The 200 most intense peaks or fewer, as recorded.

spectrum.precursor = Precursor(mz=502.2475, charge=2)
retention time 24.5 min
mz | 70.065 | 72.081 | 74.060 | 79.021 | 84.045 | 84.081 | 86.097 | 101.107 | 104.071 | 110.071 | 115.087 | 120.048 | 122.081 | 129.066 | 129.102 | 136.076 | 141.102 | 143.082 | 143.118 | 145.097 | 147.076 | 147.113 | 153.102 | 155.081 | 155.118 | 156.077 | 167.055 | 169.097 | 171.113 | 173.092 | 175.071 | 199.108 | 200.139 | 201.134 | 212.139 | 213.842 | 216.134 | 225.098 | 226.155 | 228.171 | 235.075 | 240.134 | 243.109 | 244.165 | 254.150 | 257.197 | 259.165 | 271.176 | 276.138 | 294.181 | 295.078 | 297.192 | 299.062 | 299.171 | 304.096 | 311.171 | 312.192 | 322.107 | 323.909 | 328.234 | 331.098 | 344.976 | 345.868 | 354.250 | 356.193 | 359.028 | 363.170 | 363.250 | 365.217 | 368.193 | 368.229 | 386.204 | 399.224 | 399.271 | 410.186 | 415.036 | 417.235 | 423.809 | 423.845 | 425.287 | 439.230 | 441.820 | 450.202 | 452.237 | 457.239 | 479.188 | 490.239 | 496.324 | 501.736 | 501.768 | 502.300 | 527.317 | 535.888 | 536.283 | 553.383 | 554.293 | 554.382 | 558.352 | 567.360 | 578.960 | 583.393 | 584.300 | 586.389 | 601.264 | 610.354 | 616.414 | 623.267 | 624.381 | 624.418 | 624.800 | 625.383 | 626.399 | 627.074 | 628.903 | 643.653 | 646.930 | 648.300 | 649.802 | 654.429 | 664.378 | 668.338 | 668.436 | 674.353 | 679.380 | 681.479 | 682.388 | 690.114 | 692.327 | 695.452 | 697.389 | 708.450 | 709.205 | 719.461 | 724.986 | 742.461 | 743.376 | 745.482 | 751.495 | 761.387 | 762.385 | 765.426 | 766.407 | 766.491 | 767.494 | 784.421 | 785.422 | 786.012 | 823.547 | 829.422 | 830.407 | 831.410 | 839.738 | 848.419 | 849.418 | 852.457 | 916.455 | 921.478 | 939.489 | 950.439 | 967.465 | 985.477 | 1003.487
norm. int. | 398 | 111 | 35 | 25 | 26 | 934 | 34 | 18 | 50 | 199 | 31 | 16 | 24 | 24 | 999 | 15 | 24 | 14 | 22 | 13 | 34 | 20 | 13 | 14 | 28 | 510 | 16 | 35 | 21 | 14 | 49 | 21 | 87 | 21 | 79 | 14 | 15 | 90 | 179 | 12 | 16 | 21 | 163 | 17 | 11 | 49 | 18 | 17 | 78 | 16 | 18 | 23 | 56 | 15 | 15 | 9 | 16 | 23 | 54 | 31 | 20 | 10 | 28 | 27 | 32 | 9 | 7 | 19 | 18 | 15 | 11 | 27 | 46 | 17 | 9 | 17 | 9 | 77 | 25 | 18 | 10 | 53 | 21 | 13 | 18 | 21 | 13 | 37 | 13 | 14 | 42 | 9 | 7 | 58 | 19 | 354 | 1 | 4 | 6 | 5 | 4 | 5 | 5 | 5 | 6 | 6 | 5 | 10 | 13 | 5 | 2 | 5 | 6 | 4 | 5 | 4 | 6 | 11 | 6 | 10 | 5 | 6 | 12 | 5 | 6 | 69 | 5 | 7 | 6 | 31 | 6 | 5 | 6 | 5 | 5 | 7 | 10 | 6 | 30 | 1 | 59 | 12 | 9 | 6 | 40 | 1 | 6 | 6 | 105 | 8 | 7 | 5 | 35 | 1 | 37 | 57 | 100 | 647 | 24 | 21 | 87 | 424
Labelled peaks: 156.077 -> y1 +H, 243.109 -> y2 +S, 356.193 -> y3 +L, 457.239 -> y4 +T, 554.293 -> y5 +P, 682.388 -> y6 +K, 829.422 -> y7 +M[+15.9949], 916.455 -> y8 +S, 175.071 -> b2 +SS, 322.107 -> b3 +M[+15.9949], 450.202 -> b4 +K, 648.300 -> b6 +PT, 761.387 -> b7 +L, 848.419 -> b8 +S, 225.098 -> y2-H2O, 439.230 -> y4-H2O, 536.283 -> y5-H2O, 664.378 -> y6-H2O, 765.426 -> y7-CH4SO, 852.457 -> y8-CH4SO, 304.096 -> b3-H2O, 386.204 -> b4-CH4SO, 584.300 -> b6-CH4SO, 697.389 -> b7-CH4SO, 743.376 -> b7-H2O, 784.421 -> b8-CH4SO, 830.407 -> b8-H2O, 147.076 -> a2, 1003.487 -> precursor, 294.181 -> internal-PTL-H2O, 312.192 -> internal-PTL, 363.170 -> internal-SM[+15.9949]K, 399.224 -> internal-PTLS, 70.065 -> imm(P), 74.060 -> imm(T), 84.081 -> imm(K-NH3), 86.097 -> imm(L/I), 101.107 -> imm(K), 110.071 -> imm(H), 762.385 -> b7 13C, 785.422 -> b8-CH4SO 13C, 831.410 -> b8-H2O 13C, 849.418 -> b8 13C
Rank 1: SSM[+15.9949]KPTLSH 0.99
Chemical formula: C41H70N12O15S; Calculated monoisotopic mass: 1002.4804 Da; Error: +0.0 ppm; Bond coverage: 8 of 8; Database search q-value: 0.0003; Protein match: Zinc finger MIZ domain-containing protein 1 (ZMIZ1, Q9ULJ6); Protein positions: 133-141; Residues the ladder does not order: none

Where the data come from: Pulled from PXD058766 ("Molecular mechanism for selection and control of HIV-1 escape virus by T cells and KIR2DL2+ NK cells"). Species in the dataset: Homo sapiens and Human immunodeficiency virus 1. The sample: strain: CD4.221-C*12:02; material: B lymphoblastoid cells; treatment: HIV-1 NL4-3 PolV472A infection; genotype: virus Pol V472A mutant; time: 3 days post infection; extract: HLA class I peptides (W6/32 immunoprecipitation); fraction: even fraction pool. The peptides under study were measured in the absence of a protease digestion step. Instrument used: Q Exactive HF.